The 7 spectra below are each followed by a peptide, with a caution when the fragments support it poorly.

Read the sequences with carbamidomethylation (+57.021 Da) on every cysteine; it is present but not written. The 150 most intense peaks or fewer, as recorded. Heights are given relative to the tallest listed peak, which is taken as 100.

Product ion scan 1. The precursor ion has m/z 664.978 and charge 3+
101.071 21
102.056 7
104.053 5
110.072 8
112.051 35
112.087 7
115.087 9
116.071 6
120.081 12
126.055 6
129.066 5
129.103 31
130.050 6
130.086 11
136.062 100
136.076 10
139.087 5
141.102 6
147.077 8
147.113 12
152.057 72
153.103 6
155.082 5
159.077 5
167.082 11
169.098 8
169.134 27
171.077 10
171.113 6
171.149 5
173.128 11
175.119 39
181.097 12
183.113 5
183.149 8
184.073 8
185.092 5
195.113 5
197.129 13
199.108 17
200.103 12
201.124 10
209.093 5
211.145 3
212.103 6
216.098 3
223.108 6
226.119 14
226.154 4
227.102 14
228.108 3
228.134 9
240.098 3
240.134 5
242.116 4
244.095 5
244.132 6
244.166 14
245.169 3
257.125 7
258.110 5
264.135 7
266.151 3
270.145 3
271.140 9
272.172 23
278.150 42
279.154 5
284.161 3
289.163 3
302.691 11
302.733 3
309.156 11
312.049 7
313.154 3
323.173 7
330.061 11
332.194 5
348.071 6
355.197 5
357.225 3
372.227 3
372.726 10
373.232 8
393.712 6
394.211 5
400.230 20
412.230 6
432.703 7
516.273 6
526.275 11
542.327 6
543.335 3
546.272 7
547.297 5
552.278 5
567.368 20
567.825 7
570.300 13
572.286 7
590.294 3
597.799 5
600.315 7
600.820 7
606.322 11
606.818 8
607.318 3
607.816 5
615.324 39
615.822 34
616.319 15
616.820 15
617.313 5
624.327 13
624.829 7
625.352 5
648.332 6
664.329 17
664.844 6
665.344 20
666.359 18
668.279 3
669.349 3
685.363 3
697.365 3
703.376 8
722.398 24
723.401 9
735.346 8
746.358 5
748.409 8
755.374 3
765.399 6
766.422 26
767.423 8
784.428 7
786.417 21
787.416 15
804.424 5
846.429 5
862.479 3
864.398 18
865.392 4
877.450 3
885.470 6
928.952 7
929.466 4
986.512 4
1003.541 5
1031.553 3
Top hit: TPPPQSLT[Phospho]VQPVTS[Phospho]PQR
Probability: 0.40
Close rivals: TPPPQS[Phospho]LTVQPVTS[Phospho]PQR - 0.25; T[Phospho]PPPQSLTVQPVTS[Phospho]PQR - 0.10; TPPPQSLT[Phospho]VQPVT[Phospho]SPQR - 0.10
Organism: Neurospora crassa
Peaks accounted for (first sequence):
imm. Q	101.071
imm. R-NH3	112.087
a2	171.113
y1	175.119
b2-H2O	181.097
b2	199.108
b3-H2O	278.150
b3-H2O+i	279.154
y3	400.230
y7^2	432.703
y9^2	546.272
y5-H3PO4	570.300
b6-H2O	590.294
y5	668.279
b7-H2O	703.376
y7-H3PO4	766.422
y7-H3PO4+i	767.423
b8-H3PO4	804.424
y7	864.398
b10-H3PO4	1031.553

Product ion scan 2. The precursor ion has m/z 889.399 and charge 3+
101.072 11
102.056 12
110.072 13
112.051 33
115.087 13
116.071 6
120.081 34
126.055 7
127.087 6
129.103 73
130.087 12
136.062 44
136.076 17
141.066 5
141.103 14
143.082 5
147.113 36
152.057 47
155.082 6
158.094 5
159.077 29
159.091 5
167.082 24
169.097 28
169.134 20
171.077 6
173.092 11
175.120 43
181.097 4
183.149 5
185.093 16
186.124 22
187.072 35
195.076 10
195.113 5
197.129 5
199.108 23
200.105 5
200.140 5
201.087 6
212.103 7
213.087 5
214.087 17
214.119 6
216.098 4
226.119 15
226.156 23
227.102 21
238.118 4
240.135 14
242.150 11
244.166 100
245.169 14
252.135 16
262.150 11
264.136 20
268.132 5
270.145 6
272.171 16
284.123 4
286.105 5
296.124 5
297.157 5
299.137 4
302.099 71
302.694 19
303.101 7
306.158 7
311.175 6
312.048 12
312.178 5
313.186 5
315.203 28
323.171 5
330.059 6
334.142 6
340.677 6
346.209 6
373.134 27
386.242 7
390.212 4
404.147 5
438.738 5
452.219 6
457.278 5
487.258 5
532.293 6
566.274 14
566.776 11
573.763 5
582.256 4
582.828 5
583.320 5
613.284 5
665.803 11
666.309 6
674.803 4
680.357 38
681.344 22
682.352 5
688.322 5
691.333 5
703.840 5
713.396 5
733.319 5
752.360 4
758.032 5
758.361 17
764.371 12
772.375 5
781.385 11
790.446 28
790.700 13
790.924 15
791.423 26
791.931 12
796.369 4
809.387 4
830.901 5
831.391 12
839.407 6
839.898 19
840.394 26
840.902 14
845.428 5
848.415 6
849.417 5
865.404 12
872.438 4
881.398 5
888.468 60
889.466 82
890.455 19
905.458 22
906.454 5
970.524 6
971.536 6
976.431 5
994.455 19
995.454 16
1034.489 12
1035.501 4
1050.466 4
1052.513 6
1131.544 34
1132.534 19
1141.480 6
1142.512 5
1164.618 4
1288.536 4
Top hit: VS[Phospho]PTSTGHQEGTTTAPEGGGTTWAQK
Probability: 0.45
Close rivals: VSPTSTGHQEGTTT[Phospho]APEGGGTTWAQK - 0.10; VSPTSTGHQEGTT[Phospho]TAPEGGGTTWAQK - 0.10; VSPTSTGHQEGT[Phospho]TTAPEGGGTTWAQK - 0.10
Peaks accounted for (first sequence):
imm. Q	101.072
imm. E	102.056
imm. H	110.072
y1-H2O	129.103
y1-NH3	130.087
y1	147.113
imm. W	159.091
b2-H3PO4	169.097
y3	346.209
y4	532.293
y11^2	566.274
y11^2+i	566.776
y8-NH3	831.391
y8	848.415
y8+i	849.417
y9	905.458
y9+i	906.454
y10	1034.489
y10+i	1035.501
y11	1131.544

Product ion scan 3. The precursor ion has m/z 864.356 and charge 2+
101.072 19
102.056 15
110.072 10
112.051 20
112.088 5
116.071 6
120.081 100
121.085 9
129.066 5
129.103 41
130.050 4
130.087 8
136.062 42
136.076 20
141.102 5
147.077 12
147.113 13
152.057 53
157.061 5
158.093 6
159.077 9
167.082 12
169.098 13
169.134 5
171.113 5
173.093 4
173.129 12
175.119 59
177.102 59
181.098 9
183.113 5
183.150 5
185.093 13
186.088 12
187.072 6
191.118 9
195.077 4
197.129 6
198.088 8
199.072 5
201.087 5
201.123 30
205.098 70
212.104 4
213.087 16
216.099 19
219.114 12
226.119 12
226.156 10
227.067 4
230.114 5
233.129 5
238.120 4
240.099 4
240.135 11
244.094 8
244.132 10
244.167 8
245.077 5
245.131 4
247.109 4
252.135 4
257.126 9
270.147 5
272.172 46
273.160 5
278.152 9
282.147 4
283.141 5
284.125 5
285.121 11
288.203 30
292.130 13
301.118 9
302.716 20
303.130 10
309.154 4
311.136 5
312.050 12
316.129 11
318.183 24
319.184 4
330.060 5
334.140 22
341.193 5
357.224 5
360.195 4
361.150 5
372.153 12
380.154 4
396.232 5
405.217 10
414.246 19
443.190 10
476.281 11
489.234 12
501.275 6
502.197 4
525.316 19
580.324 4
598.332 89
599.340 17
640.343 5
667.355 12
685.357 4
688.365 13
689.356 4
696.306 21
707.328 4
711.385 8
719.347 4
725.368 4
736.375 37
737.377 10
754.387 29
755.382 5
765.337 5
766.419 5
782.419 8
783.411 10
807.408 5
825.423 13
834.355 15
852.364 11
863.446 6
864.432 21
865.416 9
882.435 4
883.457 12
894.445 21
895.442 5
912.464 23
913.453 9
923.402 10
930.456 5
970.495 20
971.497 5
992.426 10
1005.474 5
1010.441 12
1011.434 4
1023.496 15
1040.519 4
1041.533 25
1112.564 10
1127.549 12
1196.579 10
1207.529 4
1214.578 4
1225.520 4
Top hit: GFLSSQSASS[Phospho]PSGS[Phospho]LR
Probability: 0.55
Close rivals: GFLSSQSAS[Phospho]SPSGS[Phospho]LR - 0.35; GFLSSQS[Phospho]ASSPSGS[Phospho]LR - 0.05
Organism: Neurospora crassa
Peaks accounted for (first sequence):
imm. Q	101.072
imm. R-NH3	112.088
imm. F	120.081
imm. F+i	121.085
y1-NH3	158.093
y1	175.119
a2	177.102
b2	205.098
int(SSQ-H2O)	285.121
y2	288.203
int(SSQ)	303.130
b3	318.183
b3+i	319.184
y3-H3PO4	357.224
b4	405.217
y4-H3PO4	414.246
y5-H3PO4	501.275
y9-H2O^2	502.197
y6-H3PO4	598.332
y6-H3PO4+i	599.340
y6	696.306
b7	707.328
y7-H3PO4	765.337
y8-H3PO4	852.364
y9-H3PO4	923.402
y10-H3PO4	1010.441
y12-H3PO4	1225.520

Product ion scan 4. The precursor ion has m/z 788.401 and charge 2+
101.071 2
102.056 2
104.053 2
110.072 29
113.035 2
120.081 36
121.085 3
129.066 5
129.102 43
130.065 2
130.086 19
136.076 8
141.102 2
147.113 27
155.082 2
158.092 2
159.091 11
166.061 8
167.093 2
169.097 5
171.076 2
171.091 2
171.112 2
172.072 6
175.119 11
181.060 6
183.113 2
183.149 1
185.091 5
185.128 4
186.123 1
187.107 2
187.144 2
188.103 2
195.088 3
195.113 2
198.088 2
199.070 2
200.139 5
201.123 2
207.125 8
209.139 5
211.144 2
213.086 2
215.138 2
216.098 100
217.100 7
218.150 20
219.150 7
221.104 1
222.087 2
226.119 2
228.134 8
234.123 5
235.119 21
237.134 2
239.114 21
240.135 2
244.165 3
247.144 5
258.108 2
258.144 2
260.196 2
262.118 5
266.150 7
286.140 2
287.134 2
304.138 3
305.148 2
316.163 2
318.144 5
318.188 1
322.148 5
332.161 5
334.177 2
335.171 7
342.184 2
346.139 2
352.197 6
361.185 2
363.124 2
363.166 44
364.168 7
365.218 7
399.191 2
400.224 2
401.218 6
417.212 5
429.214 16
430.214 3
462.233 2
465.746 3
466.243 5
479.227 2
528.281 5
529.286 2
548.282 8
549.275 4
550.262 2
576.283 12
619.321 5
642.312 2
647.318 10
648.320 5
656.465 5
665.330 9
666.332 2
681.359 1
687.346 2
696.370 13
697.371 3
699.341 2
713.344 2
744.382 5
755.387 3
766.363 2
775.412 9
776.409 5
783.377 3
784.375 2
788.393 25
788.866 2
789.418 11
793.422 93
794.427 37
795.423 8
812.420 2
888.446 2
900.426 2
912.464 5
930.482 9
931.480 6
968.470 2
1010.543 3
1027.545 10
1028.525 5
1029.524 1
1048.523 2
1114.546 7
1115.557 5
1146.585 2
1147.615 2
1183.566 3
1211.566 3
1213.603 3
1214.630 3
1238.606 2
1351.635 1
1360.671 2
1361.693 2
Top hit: TNFVSPHPPAYFAK
Probability: 0.99
Close rivals: -
Calculated monoisotopic mass: 1574.7882 Da
Share of listed intensity explained: 67%
Cleavages seen: 11 of 13
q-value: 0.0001
Organism: Neurospora crassa
Peaks accounted for:
imm. H	110.072
imm. F	120.081
imm. F+i	121.085
y1-H2O	129.102
y1-NH3	130.086
imm. Y	136.076
int(PA-CO)	141.102
y1	147.113
int(PA)	169.097
int(SP)	185.091
int(VS)	187.107
a2	188.103
int(PP)	195.113
b2-H2O	198.088
b2-NH3	199.070
y2-H2O	200.139
y2-NH3	201.123
int(PH-CO)	207.125
b2	216.098
b2+i	217.100
y2	218.150
int(FV-CO)	219.150
int(NF-CO)	234.123
int(PH)	235.119
int(FV)	247.144
int(NF)	262.118
int(PPA)	266.150
int(SPH-H2O)	304.138
int(FVS-H2O)	316.163
int(SPH)	322.148
int(PAY)	332.161
int(FVS)	334.177
a3	335.171
b3-NH3	346.139
int(NFV)	361.185
b3	363.166
b3+i	364.168
y3	365.218
int(PPAY)	429.214
int(PPAY)+i	430.214
b4	462.233
y8^2	465.746
int(PAYF)	479.227
y4	528.281
y4+i	529.286
int(PAYFA)	550.262
int(PPAYF)	576.283
int(PPAYFA)	647.318
int(PPAYFA)+i	648.320
y6	696.370
y6+i	697.371
a7	755.387
b7	783.377
b7+i	784.375
y7	793.422
y7+i	794.427
y8	930.482
y8+i	931.480
y9	1027.545
b10	1048.523

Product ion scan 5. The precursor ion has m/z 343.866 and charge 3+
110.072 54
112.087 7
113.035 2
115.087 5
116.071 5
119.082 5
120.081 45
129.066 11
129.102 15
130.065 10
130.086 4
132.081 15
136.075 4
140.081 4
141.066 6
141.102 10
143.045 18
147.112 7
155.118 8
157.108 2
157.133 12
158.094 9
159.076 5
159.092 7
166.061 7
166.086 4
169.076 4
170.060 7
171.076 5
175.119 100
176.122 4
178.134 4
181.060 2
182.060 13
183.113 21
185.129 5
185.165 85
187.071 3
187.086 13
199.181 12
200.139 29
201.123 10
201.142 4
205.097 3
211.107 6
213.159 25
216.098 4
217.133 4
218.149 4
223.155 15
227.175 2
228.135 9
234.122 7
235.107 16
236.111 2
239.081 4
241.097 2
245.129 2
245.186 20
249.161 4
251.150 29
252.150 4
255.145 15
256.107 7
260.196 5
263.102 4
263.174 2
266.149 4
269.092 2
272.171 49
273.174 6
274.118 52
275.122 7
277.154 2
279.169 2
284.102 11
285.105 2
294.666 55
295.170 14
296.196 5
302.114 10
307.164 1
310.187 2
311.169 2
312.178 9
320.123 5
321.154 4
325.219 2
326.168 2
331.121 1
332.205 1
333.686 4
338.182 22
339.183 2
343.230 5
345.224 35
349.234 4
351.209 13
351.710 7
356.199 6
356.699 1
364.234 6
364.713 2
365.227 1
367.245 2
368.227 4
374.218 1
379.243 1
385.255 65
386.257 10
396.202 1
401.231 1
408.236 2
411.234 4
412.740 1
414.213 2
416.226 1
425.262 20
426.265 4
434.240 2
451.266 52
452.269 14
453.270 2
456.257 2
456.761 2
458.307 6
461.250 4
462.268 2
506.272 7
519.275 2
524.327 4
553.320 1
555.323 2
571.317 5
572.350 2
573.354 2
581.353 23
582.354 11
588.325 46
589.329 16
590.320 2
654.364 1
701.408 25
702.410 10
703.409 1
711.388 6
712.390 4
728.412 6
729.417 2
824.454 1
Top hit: TNILHLYR
Probability: 0.99
Close rivals: -
Calculated monoisotopic mass: 1028.5767 Da
Share of listed intensity explained: 35%
Cleavages seen: 6 of 7
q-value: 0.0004
Organism: Neurospora crassa
Peaks accounted for:
imm. H	110.072
imm. R-NH3	112.087
imm. Y	136.075
y1-H2O	157.108
y1-NH3	158.094
y1	175.119
y1+i	176.122
b2	216.098
y6^3	272.171
y4^2	294.666
y4^2+i	295.170
b3-H2O	311.169
y2-NH3	321.154
y2	338.182
y2+i	339.183
y5^2	351.209
y5^2+i	351.710
int(ILH)	364.234
int(HLY)	414.213
y3-NH3	434.240
y3	451.266
y3+i	452.269
y3+2i	453.270
y7-NH3^2	456.257
y7-NH3^2+i	456.761
y4	588.325
y4+i	589.329
y5	701.408
y5+i	702.410
y5+2i	703.409

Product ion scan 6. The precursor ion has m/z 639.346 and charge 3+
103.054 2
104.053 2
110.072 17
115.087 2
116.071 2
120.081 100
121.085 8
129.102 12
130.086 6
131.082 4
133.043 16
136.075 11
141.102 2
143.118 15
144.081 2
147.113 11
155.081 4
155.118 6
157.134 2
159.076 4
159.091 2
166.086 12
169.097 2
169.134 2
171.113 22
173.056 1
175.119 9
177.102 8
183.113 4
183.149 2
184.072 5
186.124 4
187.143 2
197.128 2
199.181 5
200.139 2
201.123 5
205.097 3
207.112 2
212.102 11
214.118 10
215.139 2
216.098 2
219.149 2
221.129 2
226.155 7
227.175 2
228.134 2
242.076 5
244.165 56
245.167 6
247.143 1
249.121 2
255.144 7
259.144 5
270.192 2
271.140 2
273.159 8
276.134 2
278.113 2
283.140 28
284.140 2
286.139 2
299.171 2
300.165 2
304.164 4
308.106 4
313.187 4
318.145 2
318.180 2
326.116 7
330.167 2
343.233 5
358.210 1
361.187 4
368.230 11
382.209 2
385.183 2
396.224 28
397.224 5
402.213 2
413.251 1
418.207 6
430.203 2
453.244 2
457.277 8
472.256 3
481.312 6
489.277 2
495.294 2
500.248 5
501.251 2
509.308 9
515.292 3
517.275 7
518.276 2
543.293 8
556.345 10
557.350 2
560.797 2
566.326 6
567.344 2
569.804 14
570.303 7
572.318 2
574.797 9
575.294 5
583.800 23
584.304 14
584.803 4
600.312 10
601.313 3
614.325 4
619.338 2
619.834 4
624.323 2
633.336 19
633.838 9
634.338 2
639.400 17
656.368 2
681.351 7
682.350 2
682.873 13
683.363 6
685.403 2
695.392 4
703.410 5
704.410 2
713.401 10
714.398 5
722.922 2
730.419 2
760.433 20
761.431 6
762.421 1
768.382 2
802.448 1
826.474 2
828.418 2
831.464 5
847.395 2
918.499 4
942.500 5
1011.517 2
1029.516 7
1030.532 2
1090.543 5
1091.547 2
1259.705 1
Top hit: VAFPGGALIGDSAGFVNVPK
Probability: 0.99
Close rivals: -
Calculated monoisotopic mass: 1915.0203 Da
Share of listed intensity explained: 57%
Cleavages seen: 16 of 19
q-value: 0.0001
Organism: Neurospora crassa
Peaks accounted for:
imm. F	120.081
imm. F+i	121.085
y1-H2O	129.102
y1-NH3	130.086
int(SA-CO)	131.082
a2	143.118
y1	147.113
int(PG)	155.081
int(SA)	159.076
int(VP-CO)	169.134
b2	171.113
int(GD)	173.056
int(GF-CO)	177.102
int(VN-CO)	186.124
int(VP)	197.128
int(LI-CO)	199.181
int(GF)	205.097
int(PGG)	212.102
int(VN)	214.118
int(SAG)	216.098
int(FV-CO)	219.149
y2-H2O	226.155
int(LI)	227.175
y2	244.165
y2+i	245.167
int(FV)	247.143
int(AGF)	276.134
int(PGGA)	283.140
int(IGD)	286.139
int(GGAL)	299.171
b3-H2O	300.165
int(GFV)	304.164
int(VNV)	313.187
b3	318.180
y3	343.233
int(FVN)	361.187
int(PGGAL)	396.224
int(PGGAL)+i	397.224
int(GFVN)	418.207
y4	457.277
b5	472.256
int(PGGALI)	509.308
y10^2	517.275
y5	556.345
y5+i	557.350
a7	572.318
b7	600.312
b7+i	601.313
precursor-H2O^3	633.336
a8	685.403
b8-H2O	695.392
y6	703.410
y6+i	704.410
b8	713.401
b8+i	714.398
y7	760.433
y7+i	761.431
b9	826.474
y8	831.464
y9	918.499
y11	1090.543
y11+i	1091.547

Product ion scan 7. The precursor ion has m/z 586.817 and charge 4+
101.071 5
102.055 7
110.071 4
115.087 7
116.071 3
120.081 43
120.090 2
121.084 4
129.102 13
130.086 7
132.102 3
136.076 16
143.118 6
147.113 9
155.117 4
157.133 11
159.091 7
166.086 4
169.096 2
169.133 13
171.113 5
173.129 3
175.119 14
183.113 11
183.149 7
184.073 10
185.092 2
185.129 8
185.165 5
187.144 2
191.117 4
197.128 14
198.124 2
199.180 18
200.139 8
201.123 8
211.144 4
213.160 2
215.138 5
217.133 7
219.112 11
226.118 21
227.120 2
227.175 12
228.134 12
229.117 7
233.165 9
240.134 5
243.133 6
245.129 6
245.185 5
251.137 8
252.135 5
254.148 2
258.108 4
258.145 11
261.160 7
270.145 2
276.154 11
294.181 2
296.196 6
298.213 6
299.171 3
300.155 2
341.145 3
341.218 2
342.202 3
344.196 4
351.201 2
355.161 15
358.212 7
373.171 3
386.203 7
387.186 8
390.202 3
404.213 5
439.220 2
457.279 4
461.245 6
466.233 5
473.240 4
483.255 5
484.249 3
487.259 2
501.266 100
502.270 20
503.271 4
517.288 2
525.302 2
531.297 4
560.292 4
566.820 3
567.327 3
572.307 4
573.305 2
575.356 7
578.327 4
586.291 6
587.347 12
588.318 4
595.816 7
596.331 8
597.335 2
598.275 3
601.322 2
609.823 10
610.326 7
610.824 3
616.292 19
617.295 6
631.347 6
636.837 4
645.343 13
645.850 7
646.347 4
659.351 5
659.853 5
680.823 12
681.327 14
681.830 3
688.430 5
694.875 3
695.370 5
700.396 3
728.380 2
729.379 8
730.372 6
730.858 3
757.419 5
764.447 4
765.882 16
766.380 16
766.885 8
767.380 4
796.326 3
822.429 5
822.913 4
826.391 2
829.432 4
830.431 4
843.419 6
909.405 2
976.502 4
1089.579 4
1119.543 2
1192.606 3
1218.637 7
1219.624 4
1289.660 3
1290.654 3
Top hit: VPFLDKEFLEVALNIDPQEK
Probability: 0.99
Close rivals: -
Calculated monoisotopic mass: 2343.2362 Da
Share of listed intensity explained: 44%
Cleavages seen: 16 of 19
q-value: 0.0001
Organism: Neurospora crassa
Peaks accounted for:
imm. Q	101.071
imm. E	102.055
imm. F	120.081
imm. F+i	121.084
y1-H2O	129.102
y1-NH3	130.086
y1	147.113
a2	169.133
b2	197.128
y4^2	251.137
y2-H2O	258.145
y2	276.154
int(ALN)	299.171
int(EVA)	300.155
int(DPQ)	341.145
int(LNI)	341.218
int(LEV)	342.202
b3	344.196
int(PQE)	355.161
int(PFL)	358.212
int(DKE)	373.171
y3-H2O	386.203
y3-NH3	387.186
int(EFL)	390.202
y3	404.213
b4	457.279
int(PFLD)	473.240
y4-H2O	483.255
y4	501.266
y4+i	502.270
y4+2i	503.271
b5	572.307
b5+i	573.305
y5-H2O	598.275
b10^2	609.823
b10^2+i	610.326
b10^2+2i	610.824
y5	616.292
y5+i	617.295
b11^2	659.351
b11^2+i	659.853
b12^2	694.875
b6	700.396
y6	729.379
int(PFLDKE)	730.372
y7-NH3	826.391
y7	843.419
b8	976.502
b10	1218.637

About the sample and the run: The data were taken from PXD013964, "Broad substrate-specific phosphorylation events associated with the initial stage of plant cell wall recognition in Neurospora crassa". Taxonomy: Neurospora crassa. Digestion protease: trypsin. Analysis was carried out on Q Exactive.